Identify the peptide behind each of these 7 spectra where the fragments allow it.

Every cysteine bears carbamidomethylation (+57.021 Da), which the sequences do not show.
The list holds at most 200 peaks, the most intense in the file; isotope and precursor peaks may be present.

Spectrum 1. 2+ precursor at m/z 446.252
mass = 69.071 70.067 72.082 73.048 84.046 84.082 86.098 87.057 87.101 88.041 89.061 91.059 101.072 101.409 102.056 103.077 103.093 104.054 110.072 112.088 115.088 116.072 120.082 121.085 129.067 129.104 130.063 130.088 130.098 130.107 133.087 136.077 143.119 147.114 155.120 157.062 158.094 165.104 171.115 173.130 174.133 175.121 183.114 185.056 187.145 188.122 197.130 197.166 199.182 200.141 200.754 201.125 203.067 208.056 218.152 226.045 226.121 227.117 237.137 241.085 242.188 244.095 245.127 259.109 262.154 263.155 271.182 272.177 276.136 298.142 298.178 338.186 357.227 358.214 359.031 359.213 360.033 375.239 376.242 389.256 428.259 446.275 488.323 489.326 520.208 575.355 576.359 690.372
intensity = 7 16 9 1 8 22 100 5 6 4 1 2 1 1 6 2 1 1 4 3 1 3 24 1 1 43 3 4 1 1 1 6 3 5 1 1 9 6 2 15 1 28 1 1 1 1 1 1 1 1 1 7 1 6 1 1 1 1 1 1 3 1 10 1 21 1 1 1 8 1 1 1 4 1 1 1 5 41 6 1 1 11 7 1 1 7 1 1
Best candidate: no reliable match
Measured neutral mass: 890.489 Da

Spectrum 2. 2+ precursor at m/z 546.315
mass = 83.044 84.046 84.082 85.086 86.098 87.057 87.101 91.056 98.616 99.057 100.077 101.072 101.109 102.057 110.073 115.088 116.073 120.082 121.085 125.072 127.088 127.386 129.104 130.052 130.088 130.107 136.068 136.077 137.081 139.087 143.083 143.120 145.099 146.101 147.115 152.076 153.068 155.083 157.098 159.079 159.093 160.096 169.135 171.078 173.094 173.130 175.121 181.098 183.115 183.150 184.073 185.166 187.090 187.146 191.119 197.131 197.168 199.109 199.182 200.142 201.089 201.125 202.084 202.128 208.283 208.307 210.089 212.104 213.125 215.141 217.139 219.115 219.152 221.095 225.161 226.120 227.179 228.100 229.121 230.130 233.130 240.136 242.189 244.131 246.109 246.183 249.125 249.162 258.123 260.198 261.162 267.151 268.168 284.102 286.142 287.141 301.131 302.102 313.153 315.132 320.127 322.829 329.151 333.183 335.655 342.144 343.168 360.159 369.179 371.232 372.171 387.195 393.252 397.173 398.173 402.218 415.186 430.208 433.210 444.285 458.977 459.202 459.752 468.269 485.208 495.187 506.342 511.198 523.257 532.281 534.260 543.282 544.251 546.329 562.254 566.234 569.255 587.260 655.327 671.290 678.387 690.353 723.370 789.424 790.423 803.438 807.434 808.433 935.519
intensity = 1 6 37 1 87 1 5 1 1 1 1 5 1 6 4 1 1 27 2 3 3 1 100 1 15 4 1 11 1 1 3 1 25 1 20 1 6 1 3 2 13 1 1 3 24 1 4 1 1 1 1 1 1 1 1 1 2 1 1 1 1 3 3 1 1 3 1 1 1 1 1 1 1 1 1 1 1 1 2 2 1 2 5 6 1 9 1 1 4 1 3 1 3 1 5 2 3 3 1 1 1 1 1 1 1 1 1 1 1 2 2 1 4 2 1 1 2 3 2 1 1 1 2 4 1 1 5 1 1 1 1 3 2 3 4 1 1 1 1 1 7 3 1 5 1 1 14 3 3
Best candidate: (+42.01)-LKEGDLFVK with an M+1 precursor
Confidence in the match: 99%
Matched intensity: 61%
Measured neutral mass: 1090.615 Da (M+1 peak)
Residues whose order the peaks leave open: G4-D5
Ions assigned: 84.046 -> imm. E-H2O; 84.082 -> imm. K-NH3; 85.086 -> imm. K-NH3 isotope; 86.098 -> imm. L/I; 87.101 -> imm. L/I isotope; 101.109 -> imm. K; 102.057 -> imm. E; 120.082 -> imm. F; 121.085 -> imm. F isotope; 129.104 -> y1-H2O; 130.088 -> y1-NH3; 130.107 -> y1-H2O isotope; 147.115 -> y1; 246.183 -> y2; 286.142 -> int(GDL); 287.141 -> int(GDL) isotope; 302.102 -> int(EGD); 393.252 -> y3; 415.186 -> int(EGDL); 433.210 -> int(GDLF); 459.752 -> y8-NH3++; 468.269 -> y8++; 506.342 -> y4; 678.387 -> y6; 789.424 -> y7-H2O; 790.423 -> y7-H2O isotope; 807.434 -> y7; 808.433 -> y7 isotope; 935.519 -> y8

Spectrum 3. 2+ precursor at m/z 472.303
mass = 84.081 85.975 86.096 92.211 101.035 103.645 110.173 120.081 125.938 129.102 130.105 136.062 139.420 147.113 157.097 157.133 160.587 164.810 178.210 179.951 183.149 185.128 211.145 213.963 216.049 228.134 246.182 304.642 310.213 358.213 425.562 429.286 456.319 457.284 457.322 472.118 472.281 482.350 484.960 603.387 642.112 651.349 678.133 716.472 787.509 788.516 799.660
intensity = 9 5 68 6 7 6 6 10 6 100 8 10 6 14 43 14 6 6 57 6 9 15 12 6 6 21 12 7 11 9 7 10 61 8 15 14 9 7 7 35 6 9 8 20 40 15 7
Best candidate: (+42.01)-IAIFPLVK with an M+1 precursor
Confidence in the match: 90%
Matched intensity: 56%
Measured neutral mass: 942.591 Da (M+1 peak)
Residues whose order the peaks leave open: P5-L6
Ions assigned: 84.081 -> imm. K-NH3; 86.096 -> imm. L/I; 120.081 -> imm. F; 129.102 -> y1-H2O; 130.105 -> y1-H2O isotope; 147.113 -> y1; 246.182 -> y2; 310.213 -> int(PLV); 358.213 -> int(IFP); 456.319 -> y4; 457.284 -> int(FPLV); 457.322 -> y4 isotope; 603.387 -> y5; 716.472 -> y6; 787.509 -> y7; 788.516 -> y7 isotope

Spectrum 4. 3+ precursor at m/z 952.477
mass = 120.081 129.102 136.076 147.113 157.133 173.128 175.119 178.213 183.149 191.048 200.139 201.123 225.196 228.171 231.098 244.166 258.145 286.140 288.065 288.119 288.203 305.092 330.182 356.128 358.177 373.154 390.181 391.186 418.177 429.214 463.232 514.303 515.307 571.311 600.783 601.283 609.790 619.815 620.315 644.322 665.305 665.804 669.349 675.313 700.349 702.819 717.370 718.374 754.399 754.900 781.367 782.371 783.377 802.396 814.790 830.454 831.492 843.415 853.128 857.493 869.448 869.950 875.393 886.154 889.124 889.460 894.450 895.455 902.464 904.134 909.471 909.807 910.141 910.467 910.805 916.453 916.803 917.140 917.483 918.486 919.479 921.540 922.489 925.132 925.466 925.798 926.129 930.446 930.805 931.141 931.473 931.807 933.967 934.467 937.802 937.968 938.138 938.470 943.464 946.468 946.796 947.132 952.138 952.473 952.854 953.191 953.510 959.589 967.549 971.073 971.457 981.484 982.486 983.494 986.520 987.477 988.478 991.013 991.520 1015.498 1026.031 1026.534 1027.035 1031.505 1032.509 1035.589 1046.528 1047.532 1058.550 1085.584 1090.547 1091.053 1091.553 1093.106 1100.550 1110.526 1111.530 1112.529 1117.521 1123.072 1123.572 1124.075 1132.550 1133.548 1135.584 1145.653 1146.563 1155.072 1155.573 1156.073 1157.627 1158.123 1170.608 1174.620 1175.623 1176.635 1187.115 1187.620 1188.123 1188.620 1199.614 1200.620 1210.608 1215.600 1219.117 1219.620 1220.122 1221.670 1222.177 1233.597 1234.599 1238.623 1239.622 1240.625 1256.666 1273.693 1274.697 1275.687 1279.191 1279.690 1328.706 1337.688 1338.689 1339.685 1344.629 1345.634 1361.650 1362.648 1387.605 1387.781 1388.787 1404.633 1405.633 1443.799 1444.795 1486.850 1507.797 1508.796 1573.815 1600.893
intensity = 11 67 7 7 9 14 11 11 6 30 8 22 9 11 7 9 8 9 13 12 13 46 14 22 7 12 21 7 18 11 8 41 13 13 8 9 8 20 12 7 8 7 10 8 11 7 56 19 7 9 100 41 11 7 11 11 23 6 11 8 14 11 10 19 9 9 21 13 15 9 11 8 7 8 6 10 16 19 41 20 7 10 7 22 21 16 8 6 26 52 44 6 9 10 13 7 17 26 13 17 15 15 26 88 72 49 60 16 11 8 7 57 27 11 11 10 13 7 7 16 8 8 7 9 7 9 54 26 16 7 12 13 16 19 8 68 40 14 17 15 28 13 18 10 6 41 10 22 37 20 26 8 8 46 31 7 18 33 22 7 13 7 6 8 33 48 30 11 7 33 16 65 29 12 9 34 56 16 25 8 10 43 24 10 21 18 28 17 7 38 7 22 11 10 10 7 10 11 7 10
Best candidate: (+42.01)-M(+15.99)N(+0.98)IKEEAIETEGIVKESLPNTM(+15.99)FR with an M+1 precursor
Confidence in the match: 85%
Matched intensity: 55%
Measured neutral mass: 2854.409 Da (M+1 peak)
Residues whose order the peaks leave open: N2-I3, P19-F23
Ions assigned: 120.081 -> imm. F; 175.119 -> y1; 288.119 -> int(TEG); 600.783 -> b10-H2O++; 601.283 -> b10-H2O++ isotope; 609.790 -> b10++; 619.815 -> y10++; 620.315 -> y5-CH4SO; 665.305 -> b11-H2O++; 665.804 -> b11-H2O++ isotope; 669.349 -> y11++; 675.313 -> b5; 702.819 -> b12++; 717.370 -> y12-NH3++; 754.399 -> y13++; 754.900 -> y13++ isotope; 781.367 -> y6; 782.371 -> y6 isotope; 783.377 -> y6 2nd isotope; 830.454 -> y7-CH4SO; 869.448 -> y15++; 869.950 -> y15++ isotope; 875.393 -> b7; 889.124 -> y23+++; 889.460 -> y23+++ isotope; 894.450 -> y7; 895.455 -> y7 isotope; 917.483 -> y8-CH4SO; 918.486 -> y8-CH4SO isotope; 919.479 -> y8-CH4SO 2nd isotope; 930.805 -> prec-CH4SO+++; 931.141 -> prec-CH4SO+++ isotope; 931.473 -> prec-CH4SO+++ 2nd isotope; 931.807 -> prec-CH4SO+++ 3rd isotope; 933.967 -> y16++; 934.467 -> y16++ isotope; 946.468 -> prec-NH3+++; 946.796 -> prec-NH3+++ isotope; 947.132 -> prec-NH3+++ 2nd isotope; 952.138 -> prec+++; 952.473 -> prec+++ isotope; 981.484 -> y8; 982.486 -> y8 isotope; 983.494 -> y8 2nd isotope; 988.478 -> b8; 1026.031 -> y18++; 1026.534 -> y18++ isotope; 1027.035 -> y18++ 2nd isotope; 1046.528 -> y9-CH4SO; 1047.532 -> y9-CH4SO isotope; 1058.550 -> y19-CH4SO++; 1090.547 -> y19++; 1091.053 -> y19++ isotope; 1091.553 -> y19++ 2nd isotope; 1110.526 -> y9; 1111.530 -> y9 isotope; 1112.529 -> y9 2nd isotope; 1117.521 -> b9; 1123.072 -> y20-CH4SO++; 1123.572 -> y20-CH4SO++ isotope; 1124.075 -> y20-CH4SO++ 2nd isotope; 1146.563 -> y20-NH3++; 1155.072 -> y20++; 1155.573 -> y20++ isotope; 1156.073 -> y20++ 2nd isotope; 1174.620 -> y10-CH4SO; 1175.623 -> y10-CH4SO isotope; 1176.635 -> y10-CH4SO 2nd isotope; 1187.115 -> y21-CH4SO++; 1187.620 -> y21-CH4SO++ isotope; 1188.123 -> y21-CH4SO++ 2nd isotope; 1188.620 -> y21-CH4SO++ 3rd isotope; 1210.608 -> y21-NH3++; 1219.117 -> y21++; 1219.620 -> y21++ isotope; 1220.122 -> y21++ 2nd isotope; 1238.623 -> y10; 1239.622 -> y10 isotope; 1240.625 -> y10 2nd isotope; 1273.693 -> y11-CH4SO; 1274.697 -> y11-CH4SO isotope; 1275.687 -> y11-CH4SO 2nd isotope; 1337.688 -> y11; 1338.689 -> y11 isotope; 1339.685 -> y11 2nd isotope; 1387.605 -> b12-NH3; 1404.633 -> b12; 1405.633 -> b12 isotope; 1443.799 -> y13-CH4SO; 1444.795 -> y13-CH4SO isotope; 1507.797 -> y13; 1508.796 -> y13 isotope

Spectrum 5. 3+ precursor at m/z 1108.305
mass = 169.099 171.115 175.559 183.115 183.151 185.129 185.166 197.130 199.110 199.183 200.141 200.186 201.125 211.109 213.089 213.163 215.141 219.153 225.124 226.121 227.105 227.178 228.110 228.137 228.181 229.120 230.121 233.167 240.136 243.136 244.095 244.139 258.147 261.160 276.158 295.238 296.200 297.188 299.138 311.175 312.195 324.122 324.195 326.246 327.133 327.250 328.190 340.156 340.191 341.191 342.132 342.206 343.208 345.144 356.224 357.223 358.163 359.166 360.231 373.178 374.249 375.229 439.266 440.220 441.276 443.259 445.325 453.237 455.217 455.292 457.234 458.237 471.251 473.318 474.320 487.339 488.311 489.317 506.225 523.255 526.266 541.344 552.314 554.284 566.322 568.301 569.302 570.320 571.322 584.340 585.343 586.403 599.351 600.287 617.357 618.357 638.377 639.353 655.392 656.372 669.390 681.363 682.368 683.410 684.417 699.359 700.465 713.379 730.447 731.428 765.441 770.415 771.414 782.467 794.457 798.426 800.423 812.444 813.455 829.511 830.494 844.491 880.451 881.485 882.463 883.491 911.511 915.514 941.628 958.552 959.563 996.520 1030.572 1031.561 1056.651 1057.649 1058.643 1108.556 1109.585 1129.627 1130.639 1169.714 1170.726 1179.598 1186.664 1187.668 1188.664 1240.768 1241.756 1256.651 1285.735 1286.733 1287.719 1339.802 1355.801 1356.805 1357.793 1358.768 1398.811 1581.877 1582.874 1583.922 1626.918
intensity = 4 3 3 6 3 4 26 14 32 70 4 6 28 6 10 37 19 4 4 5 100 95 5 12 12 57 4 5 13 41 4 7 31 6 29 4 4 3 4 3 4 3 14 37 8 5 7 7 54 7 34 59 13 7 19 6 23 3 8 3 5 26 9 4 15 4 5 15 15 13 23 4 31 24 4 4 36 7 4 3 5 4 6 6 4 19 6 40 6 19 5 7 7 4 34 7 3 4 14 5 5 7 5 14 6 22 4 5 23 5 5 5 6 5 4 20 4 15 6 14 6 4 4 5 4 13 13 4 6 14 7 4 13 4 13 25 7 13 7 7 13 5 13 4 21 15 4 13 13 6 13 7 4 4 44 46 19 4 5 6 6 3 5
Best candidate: no peptide assigned
Measured neutral mass: 3321.893 Da

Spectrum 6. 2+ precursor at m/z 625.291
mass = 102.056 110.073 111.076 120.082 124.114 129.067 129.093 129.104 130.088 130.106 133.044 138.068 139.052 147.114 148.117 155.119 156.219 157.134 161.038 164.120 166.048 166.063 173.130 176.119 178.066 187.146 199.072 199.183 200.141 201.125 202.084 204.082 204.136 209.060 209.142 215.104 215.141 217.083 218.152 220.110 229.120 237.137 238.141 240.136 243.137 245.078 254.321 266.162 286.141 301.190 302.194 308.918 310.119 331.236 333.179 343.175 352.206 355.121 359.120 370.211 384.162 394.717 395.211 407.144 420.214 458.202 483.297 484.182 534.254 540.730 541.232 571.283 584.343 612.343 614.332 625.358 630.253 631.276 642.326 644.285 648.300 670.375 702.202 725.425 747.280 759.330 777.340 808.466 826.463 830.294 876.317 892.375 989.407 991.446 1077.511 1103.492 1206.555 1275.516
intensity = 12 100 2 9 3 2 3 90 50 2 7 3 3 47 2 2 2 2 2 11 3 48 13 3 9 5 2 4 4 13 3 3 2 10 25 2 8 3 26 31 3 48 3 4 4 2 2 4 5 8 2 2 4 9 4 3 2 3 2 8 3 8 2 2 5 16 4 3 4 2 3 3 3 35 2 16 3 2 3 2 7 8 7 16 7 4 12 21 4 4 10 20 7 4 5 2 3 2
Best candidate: (+42.01)-ITVDENNSDAK with an M+2 precursor
Confidence in the match: 99%
Matched intensity: 32%
Measured neutral mass: 1248.567 Da (M+2 peak)
Residues whose order the peaks leave open: I1-T2
Ions assigned: 102.056 -> imm. E; 129.104 -> y1-H2O; 130.088 -> y1-NH3; 130.106 -> y1-H2O isotope; 147.114 -> y1; 148.117 -> y1 isotope; 200.141 -> y2-H2O; 201.125 -> y2-NH3; 218.152 -> y2; 333.179 -> y3; 359.120 -> int(DEN); 420.214 -> y4; 534.254 -> y5; 631.276 -> y6-NH3; 648.300 -> y6; 759.330 -> y7-H2O; 777.340 -> y7; 892.375 -> y8; 991.446 -> y9

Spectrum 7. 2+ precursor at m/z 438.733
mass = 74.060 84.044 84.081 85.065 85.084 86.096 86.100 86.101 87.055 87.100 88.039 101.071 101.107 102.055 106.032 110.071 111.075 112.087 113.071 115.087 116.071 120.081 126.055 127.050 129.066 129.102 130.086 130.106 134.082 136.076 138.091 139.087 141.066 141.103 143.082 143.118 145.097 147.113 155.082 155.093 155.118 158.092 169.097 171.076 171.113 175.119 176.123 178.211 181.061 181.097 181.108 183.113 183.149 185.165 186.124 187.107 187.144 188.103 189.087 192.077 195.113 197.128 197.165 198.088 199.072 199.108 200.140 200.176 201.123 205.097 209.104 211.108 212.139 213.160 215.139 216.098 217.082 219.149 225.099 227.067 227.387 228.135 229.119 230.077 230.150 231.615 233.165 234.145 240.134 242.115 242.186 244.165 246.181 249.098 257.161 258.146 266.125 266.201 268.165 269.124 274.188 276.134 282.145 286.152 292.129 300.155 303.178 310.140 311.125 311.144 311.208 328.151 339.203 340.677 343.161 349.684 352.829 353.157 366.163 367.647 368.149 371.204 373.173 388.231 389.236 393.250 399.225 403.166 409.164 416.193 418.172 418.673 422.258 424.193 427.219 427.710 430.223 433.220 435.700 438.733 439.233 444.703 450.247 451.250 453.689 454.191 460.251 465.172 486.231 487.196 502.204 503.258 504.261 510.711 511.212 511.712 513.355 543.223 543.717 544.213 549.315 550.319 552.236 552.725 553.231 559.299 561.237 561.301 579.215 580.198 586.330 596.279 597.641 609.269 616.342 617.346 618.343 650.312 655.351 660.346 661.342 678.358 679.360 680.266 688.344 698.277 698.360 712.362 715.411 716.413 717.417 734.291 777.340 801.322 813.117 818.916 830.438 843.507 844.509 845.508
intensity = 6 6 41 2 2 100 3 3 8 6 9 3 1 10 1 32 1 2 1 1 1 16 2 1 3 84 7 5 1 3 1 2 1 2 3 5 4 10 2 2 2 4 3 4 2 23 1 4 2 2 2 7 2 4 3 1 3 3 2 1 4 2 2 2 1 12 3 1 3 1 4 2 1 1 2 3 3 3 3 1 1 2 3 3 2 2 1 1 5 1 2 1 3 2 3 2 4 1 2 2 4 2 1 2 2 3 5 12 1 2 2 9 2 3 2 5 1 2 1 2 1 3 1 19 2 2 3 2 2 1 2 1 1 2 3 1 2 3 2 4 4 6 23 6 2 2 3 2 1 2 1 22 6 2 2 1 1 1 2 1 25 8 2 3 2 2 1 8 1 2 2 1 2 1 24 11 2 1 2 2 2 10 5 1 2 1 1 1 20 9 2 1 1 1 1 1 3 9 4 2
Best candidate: (+42.01)-SQIN(+0.98)NVR with an M+3 precursor
Confidence in the match: 90%
Matched intensity: 26%
Measured neutral mass: 875.451 Da (M+3 peak)
Residues whose order the peaks leave open: S1-Q2
Ions assigned: 84.044 -> imm. Q-NH3; 86.096 -> imm. L/I; 87.055 -> imm. N; 101.071 -> imm. Q; 102.055 -> a1; 112.087 -> imm. R-NH3; 158.092 -> y1-NH3; 175.119 -> y1; 176.123 -> y1 isotope; 257.161 -> y2-NH3; 274.188 -> y2; 343.161 -> int(IN(+0.98)N); 388.231 -> y3; 389.236 -> y3 isotope; 503.258 -> y4; 504.261 -> y4 isotope; 616.342 -> y5; 617.346 -> y5 isotope; 618.343 -> y5 2nd isotope

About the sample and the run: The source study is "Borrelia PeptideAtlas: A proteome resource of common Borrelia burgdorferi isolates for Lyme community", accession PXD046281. The sample comes from Borreliella burgdorferi. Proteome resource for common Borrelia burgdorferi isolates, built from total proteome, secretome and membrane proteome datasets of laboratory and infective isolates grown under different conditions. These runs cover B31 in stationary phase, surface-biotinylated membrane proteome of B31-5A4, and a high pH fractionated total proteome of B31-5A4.